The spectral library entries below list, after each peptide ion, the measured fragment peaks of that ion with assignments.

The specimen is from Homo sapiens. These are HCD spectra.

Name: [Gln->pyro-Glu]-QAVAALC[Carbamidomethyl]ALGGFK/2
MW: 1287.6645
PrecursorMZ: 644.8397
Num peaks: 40
101.071 27 imm. Q
102.055 13
110.071 9
120.081 54 imm. F
129.102 19 y1-H2O
133.061 11
136.076 13
147.113 16 y1
157.133 10
166.061 12
166.086 27
175.119 12
185.092 9
200.103 18
240.097 12
242.113 18
254.149 31 a3
276.134 30
277.116 25
279.145 13
282.144 82 b3
294.144 9
294.181 9 y2
325.187 23 a4
345.158 12 internal ALC[Carbamidomethyl]
351.202 12 y3
353.181 100 b4
408.224 38 y4
424.218 42 b5
439.174 12
477.209 9
521.308 18 y5
568.218 44
592.344 26 y6
681.301 54
752.375 60 y7
794.385 19
865.456 50 y8
936.496 26 y9
1007.534 11 y10
How sure: secure

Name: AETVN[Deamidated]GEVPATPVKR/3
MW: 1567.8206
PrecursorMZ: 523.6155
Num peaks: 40
110.072 3
129.102 7
145.062 4 internal N[Deamidated]G-CO
155.082 11
155.118 3
169.098 6 internal PA
173.056 6 internal N[Deamidated]G
173.093 24 a2
173.129 20 internal TV-CO
175.120 16 y1
183.113 7 internal TV-H2O
201.088 21 b2
201.124 8 internal TV
213.089 3
238.120 8
262.153 10
270.146 7 internal PAT
283.049 8
284.125 18 b3-H2O
286.140 3 internal GEV
301.060 7
302.100 28 internal N[Deamidated]GE
302.136 9 b3
355.162 7
355.201 6
373.173 8 internal TVN[Deamidated]G
384.744 9 y7++
401.168 14 internal VN[Deamidated]GE
484.207 3
499.338 18 y4
584.822 7 y11++
591.313 6
600.385 9 y5
671.424 8 y6
674.366 7
750.464 3 y7-H2O
759.405 3
768.475 100 y7
867.546 8 y8
1168.643 7 y11
How sure: secure

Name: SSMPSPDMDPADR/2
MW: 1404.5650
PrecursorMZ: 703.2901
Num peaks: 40
120.081 17
145.097 8
155.082 7
157.097 22 internal PS-CO
167.082 3 internal PS-H2O
173.092 7
175.072 4 b2
175.119 21 y1
185.092 48 internal PS
213.087 7 internal PD
226.119 9
235.108 7
281.114 10
288.101 28 b3-H2O
294.951 3
306.112 7 b3
316.133 6 internal SMP
354.179 4
397.169 6 internal PSPD
458.236 100 y4
458.698 9 y8++
459.156 10 internal PDMD
472.189 3 b5-H2O
490.199 3 b5
550.738 21 y10++
573.263 13 y5
616.261 4 y11++
643.243 14 internal PSPDMD
819.334 9 y7
916.383 81 y8
953.405 3
1003.418 20 y9
1013.385 3
1086.468 3
1100.469 67 y10
1102.460 14
1126.482 3
1162.480 3
1164.490 3
1233.511 8
How sure: secure